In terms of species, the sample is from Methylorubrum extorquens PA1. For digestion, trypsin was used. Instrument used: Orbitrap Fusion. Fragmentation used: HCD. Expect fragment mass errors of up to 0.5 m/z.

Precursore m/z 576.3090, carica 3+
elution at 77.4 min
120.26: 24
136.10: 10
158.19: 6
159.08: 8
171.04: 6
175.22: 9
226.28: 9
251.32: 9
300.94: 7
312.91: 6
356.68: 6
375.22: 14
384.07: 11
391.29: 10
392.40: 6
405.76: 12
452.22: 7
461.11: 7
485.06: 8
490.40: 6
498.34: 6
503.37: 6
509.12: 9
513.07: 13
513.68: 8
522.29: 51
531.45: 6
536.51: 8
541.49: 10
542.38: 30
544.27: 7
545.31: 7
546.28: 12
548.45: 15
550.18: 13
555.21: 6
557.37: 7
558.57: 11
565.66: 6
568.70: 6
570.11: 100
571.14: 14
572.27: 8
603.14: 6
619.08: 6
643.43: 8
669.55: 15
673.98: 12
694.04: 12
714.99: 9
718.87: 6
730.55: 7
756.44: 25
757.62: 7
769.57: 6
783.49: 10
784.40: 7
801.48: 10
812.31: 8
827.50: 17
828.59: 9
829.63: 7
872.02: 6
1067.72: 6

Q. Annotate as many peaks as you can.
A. 570.11 -> p-H2O+++; 522.29 -> y4+; 542.38 -> y10++; 756.44 -> y6+; 120.26 -> imm F; 827.50 -> y7+; 669.55 -> y5+; 375.22 -> y3+; 801.48 -> b9+; 828.59 -> y7+ iso1; 175.22 -> y1+; 643.43 -> b7+; 757.62 -> y6+ iso1; 544.27 -> b6+; 498.34 -> y9-H2O++; 158.19 -> y1-NH3+

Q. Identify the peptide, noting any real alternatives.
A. GGDVSKVASVASFFISR
Match confidence: 0.99
Next best: none

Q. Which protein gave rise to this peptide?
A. Transaldolase (tal, A0AAX3WE21), residues 191 to 207.